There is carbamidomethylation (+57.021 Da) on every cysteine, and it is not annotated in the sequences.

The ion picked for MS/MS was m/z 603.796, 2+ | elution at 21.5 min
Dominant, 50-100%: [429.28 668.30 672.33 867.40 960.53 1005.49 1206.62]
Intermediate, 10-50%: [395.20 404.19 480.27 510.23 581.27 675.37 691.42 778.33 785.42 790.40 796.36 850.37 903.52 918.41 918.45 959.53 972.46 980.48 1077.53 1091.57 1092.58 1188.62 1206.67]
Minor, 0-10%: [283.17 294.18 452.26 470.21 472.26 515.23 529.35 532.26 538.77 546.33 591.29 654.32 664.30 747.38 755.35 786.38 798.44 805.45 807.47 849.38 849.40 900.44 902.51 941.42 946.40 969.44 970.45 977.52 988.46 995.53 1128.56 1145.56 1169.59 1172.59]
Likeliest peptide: EPIAQSADYGR, 0.99
Modified residues: none
Chemical formula: C51H79N15O19
Calculated mass: 1205.5677 Da
Explained intensity: 27%
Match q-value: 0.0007
Precursor neutral mass: 1205.577 Da
Interpreted peaks: {"395.20": "y3+", "510.23": "y4+", "581.27": "y5+", "668.30": "y6+", "796.36": "y7+", "849.38": "y8-H2O+", "850.37": "y8-NH3+", "867.40": "y8+", "980.48": "y9+", "1077.53": "y10+"}
Further peaks fit a co-eluting peptide: IMGPNYVPGKK (2+, m/z 602.33): y4+ 429.28, y6+ 691.42, y7+ 805.45, y8+ 902.51, y9+ 959.53

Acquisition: The sample was prepared from Adineta vaga. Sample conditions: material: whole animal soluble protein extract. Proteins were cut into peptides with trypsin. Instrument of acquisition: timsTOF Pro.